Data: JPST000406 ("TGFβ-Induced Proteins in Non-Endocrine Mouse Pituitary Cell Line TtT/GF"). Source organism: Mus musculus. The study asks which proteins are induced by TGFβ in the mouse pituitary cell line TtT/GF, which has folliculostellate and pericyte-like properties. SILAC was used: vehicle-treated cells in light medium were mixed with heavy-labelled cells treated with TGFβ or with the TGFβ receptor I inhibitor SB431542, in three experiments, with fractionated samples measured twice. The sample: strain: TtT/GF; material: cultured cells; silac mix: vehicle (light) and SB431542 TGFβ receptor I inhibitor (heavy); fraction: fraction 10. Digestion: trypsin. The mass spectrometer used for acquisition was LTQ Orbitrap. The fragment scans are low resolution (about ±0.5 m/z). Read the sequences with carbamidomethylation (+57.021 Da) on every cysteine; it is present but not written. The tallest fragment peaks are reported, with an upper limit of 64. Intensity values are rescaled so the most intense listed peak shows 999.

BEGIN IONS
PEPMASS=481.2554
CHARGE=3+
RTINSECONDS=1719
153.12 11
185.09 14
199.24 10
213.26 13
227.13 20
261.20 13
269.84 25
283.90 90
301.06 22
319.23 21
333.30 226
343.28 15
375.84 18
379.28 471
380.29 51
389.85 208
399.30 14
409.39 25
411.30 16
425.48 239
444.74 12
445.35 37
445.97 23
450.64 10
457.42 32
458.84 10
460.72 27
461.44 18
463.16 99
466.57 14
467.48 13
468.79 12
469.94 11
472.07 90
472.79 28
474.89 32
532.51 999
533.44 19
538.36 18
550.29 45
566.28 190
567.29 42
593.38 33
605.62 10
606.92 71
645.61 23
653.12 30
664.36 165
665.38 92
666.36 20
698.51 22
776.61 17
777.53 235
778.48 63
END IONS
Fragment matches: 379.28 is y3; 593.38 is y5; 664.36 is y6; 777.53 is y7; 653.12 is y11 2+; 301.06 is b2; 566.28 is b4; 778.48 is b6; 425.48 is b7 2+; 474.89 is b8 2+; 532.51 is b9 2+; 645.61 is b11 2+; 283.90 is b4 2+ or b7 3+; 567.29 is b4 isotope
Best candidate: HYQHVLAVDPEK[Label:13C(6)] (high, 99%)
Modifications: a heavy SILAC label on K12
Calculated mass: 1440.7457 Da
Observed mass: 1440.744 Da
Order not fixed by the main ion series: Q3-H4, P10-E11